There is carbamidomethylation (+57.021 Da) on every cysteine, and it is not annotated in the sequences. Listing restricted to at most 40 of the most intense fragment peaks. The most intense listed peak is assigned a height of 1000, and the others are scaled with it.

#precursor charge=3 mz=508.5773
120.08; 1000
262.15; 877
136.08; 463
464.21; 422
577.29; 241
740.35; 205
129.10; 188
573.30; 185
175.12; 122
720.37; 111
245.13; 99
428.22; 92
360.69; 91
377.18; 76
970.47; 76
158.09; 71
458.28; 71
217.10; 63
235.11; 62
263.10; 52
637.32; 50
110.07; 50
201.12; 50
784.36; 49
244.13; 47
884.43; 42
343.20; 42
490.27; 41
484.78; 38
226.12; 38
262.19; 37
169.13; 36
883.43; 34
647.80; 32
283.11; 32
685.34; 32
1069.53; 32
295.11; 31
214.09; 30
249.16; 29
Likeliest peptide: FDKVFM(ox)YLSDSR [0.99]
Formula: C69H102N16O21S | Theoretical neutral mass: 1522.7126 Da | Precursor error: -1.7 ppm | Share of listed intensity explained: 76% | Protein: Uromodulin (UMOD, P07911) | Organism: Homo sapiens | Observed mass: 1522.710 Da | Peptide ends: one end was not made by the enzyme | Order not fixed by the main ion series: F1-D2, K3-V4, F5-M6
Peak annotations: 175.12 y1; 262.15 y2; 377.18 y3; 464.21 y4; 577.29 y5; 740.35 y6; 263.10 b2; 490.27 b4; 784.36 b6; 158.09 y1-NH3; 245.13 y2-NH3; 1069.53 y9-CH4SO; 720.37 b6-CH4SO; 883.43 b7-CH4SO; 235.11 a2; 201.12 int LS; 295.11 int FM(ox); 343.20 int DKV; 120.08 imm(F); 136.08 imm(Y)

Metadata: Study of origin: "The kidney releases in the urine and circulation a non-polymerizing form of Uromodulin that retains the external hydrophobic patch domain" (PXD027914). Sample: Homo sapiens. Digestion of the proteins employed trypsin. Fragmentation was done with HCD.